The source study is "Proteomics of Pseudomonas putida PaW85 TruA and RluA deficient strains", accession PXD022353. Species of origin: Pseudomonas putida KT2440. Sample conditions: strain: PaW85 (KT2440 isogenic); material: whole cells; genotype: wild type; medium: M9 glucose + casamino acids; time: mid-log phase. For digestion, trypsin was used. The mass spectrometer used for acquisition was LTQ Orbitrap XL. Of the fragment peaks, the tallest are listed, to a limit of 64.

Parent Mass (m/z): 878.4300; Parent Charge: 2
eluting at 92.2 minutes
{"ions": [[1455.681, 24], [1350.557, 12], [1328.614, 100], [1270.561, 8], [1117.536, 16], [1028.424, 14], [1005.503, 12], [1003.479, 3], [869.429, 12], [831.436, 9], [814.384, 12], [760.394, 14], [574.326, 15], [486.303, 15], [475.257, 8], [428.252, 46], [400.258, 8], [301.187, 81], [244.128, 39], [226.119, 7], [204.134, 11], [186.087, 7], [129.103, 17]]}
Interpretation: KDALPDAEEWDGKPGK
Certainty: 0.90
Modifications: none | Elemental formula: C77H118N20O27 | Calculated monoisotopic mass: 1754.8475 Da | Precursor error: -1.2 ppm | Source protein: Ferredoxin 1 (fdxA, P0A122) | Residues: 86-101 | Observed mass: 1754.845 Da | Residues whose order the peaks leave open: A3-L4, P5-D11, G12-K13, G15-K16
Marked peaks: y2 +GK = 204.134, y3 +P = 301.187, y5 +GK = 486.303, y12 = 1328.614, y15^2+ +DAL = 814.384, b2 +KD = 244.128, b4 +AL = 428.252, b11 = 1270.561, b13 +GK = 1455.681, y1-H2O = 129.103, b2-H2O = 226.119, a4 = 400.258, p-H2O^2+ = 869.429